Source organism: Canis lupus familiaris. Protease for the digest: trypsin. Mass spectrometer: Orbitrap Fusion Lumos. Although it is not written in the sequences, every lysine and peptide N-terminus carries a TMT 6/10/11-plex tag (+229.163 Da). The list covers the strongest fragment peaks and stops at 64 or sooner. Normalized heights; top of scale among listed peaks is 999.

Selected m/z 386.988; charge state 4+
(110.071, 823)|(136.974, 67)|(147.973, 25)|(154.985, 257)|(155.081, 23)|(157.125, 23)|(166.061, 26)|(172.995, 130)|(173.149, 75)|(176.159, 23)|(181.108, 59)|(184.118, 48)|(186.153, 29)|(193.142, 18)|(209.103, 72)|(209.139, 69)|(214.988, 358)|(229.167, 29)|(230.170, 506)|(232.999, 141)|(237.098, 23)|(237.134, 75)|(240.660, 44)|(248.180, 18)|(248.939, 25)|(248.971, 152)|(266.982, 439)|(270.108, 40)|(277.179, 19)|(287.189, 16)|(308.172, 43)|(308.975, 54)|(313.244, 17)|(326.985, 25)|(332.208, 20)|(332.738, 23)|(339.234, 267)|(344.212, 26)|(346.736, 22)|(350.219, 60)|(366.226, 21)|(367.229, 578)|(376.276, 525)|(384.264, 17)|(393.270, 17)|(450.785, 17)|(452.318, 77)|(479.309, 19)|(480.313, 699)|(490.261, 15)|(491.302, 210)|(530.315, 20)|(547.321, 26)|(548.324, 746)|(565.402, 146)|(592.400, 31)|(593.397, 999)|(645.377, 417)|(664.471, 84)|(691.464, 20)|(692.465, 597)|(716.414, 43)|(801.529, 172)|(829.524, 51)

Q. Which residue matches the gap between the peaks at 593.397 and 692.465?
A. The residue mass of valine (V) is 99.068, which matches the gap of 99.068.

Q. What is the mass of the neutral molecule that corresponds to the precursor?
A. 1543.923 Da, found by subtracting 1.00728 from the m/z and multiplying the difference by 4.

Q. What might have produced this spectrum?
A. HLLVHAPGDK [99%]

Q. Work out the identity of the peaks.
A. 376.276 y1, 491.302 y2, 548.324 y3, 645.377 y4, 716.414 y5, 367.229 b1, 184.118 b1^2, 480.313 b2, 240.660 b2^2, 593.397 b3, 692.465 b4, 346.736 b4^2, 829.524 b5, 277.179 b5^3, 450.785 b6^2, 530.315 y3-H2O, 339.234 a1, 452.318 a2, 565.402 a3, 664.471 a4, 801.529 a5, 155.081 PG internal, 181.108 HA-CO internal, 209.103 HA internal, 209.139 VH-CO internal, 237.134 VH internal, 270.108 PGD internal, 308.172 VHA internal, 350.219 LVH internal, 110.071 H immonium, 230.170 intact tag